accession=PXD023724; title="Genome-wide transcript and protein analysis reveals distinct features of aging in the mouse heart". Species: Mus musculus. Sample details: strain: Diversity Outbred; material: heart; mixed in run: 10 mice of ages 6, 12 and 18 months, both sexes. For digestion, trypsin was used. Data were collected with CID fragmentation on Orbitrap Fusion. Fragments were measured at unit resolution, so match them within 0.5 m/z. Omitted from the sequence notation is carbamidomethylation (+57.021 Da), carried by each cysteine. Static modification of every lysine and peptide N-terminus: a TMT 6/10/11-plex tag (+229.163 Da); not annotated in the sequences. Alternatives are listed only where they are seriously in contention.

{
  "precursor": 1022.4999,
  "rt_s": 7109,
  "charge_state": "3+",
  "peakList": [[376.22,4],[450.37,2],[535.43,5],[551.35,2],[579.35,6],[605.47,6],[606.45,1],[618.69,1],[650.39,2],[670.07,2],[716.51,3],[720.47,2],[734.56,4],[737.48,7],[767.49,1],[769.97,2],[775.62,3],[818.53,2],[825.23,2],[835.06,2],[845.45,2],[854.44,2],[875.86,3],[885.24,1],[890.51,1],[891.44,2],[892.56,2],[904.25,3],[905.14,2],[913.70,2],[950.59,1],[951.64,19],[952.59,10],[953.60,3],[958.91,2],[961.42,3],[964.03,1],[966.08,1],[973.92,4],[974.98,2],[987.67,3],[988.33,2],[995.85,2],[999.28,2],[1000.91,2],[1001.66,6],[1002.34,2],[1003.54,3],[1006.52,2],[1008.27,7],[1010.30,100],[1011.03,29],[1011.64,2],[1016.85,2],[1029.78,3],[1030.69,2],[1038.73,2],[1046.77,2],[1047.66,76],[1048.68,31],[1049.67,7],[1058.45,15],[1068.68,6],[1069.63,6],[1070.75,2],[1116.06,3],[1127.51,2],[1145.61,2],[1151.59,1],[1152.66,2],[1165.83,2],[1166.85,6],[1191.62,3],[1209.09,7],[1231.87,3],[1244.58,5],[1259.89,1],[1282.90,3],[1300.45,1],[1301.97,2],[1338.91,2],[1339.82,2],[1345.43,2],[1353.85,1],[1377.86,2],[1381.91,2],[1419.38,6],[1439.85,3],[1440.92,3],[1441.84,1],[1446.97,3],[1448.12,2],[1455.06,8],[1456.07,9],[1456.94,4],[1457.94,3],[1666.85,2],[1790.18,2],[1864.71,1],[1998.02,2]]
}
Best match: GYEASVDSLTFGAVTGPDPSEEAGTK with a sodium ion in place of a proton (+21.982 Da); the site is not settled (0.90)
Labelled peaks: {"y1": 376.22, "b2": 450.37, "y8^2": 535.43, "b3": 579.35, "y4": 605.47, "y4 iso1": 606.45, "b4": 650.39, "y5-18": 716.51, "y5": 734.56, "b5": 737.48, "b7": 951.64, "b7 iso1": 952.59, "b18^2": 999.28, "b19^2": 1047.66, "y19^2": 1058.45, "b21^2": 1166.85, "y12": 1439.85}